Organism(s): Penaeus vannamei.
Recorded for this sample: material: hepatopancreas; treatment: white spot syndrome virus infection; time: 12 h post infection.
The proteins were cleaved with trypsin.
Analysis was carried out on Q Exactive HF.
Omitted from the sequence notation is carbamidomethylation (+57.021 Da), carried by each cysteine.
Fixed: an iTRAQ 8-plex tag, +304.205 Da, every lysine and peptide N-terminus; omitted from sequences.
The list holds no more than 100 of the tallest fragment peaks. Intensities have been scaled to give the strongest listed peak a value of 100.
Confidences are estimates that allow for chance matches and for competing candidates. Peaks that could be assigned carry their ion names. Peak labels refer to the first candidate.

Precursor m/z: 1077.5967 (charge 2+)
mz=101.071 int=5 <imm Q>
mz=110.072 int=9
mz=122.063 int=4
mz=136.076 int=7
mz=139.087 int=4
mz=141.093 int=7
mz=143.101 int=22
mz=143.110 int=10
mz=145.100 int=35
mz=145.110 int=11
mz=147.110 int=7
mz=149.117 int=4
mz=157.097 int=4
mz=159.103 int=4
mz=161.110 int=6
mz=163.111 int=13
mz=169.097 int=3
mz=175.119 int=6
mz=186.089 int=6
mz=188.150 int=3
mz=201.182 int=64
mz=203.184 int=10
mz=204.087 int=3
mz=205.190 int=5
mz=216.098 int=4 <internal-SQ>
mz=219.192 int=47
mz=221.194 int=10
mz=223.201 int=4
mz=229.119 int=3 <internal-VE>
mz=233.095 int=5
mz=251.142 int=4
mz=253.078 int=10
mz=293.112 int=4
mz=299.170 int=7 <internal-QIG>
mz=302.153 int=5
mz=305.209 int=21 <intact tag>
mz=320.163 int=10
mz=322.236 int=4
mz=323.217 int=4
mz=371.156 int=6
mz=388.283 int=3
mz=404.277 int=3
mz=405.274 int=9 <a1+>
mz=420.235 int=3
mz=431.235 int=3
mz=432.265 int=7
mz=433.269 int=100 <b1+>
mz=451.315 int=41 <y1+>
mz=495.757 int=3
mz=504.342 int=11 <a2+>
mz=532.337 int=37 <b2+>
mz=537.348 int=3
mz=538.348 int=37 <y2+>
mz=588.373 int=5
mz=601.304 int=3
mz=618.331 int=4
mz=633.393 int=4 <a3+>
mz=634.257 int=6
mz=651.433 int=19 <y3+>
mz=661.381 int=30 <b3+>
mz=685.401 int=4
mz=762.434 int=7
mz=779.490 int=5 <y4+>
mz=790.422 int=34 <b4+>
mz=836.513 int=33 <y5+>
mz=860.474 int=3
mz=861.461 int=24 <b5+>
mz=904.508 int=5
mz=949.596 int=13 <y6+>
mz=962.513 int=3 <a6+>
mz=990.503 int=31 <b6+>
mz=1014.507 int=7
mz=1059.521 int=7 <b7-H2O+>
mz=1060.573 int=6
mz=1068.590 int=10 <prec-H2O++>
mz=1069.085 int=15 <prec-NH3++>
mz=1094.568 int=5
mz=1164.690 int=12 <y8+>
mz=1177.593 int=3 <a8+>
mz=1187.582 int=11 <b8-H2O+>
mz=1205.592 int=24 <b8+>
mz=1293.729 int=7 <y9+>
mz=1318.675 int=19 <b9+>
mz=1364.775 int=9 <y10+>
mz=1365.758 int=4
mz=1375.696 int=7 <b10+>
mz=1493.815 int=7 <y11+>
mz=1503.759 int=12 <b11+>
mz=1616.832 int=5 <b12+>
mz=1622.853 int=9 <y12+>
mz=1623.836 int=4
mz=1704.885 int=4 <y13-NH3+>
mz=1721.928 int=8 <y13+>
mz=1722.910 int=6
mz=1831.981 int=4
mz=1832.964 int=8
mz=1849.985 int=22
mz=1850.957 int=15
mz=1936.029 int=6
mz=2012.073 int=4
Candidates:
1. QVEEAESQIGQLSK	very high
Modified residues: only the fixed ones
Molecular formula: C78[13C]14H156N24[15N]2O32
Precursor error: -0.0 ppm
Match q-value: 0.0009
Protein: Putative myosin heavy chain, muscle-like (C7M84_008710, A0A3R7P1J2)
Observed mass: 2153.179 Da
Order not shown by the fragments: S7-Q8